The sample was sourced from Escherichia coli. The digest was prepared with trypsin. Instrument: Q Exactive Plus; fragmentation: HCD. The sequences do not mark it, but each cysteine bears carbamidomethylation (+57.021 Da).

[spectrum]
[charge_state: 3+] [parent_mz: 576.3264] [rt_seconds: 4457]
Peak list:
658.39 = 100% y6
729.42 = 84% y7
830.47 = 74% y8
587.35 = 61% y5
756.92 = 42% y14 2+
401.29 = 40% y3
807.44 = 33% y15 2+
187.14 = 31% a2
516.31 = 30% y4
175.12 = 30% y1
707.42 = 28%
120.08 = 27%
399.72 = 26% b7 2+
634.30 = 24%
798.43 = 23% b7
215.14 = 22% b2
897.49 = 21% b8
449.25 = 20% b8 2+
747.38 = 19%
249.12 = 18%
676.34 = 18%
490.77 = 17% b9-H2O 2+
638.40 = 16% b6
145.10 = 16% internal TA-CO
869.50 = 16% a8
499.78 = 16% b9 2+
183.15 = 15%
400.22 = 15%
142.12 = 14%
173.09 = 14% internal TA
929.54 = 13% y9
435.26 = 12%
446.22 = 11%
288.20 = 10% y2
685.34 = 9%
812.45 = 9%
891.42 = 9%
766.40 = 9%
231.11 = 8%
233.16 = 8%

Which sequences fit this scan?
LTGRPICVTAAADILR
Conf.: 0.99
Alternative assignments: nothing close

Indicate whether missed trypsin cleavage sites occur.
No missed sites.

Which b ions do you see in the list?
b2, b6, b7, b8 and b9.

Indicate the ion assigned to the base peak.
For m/z 658.39, the assignment is y6: the last 6 residues (AADILR), charge 1+.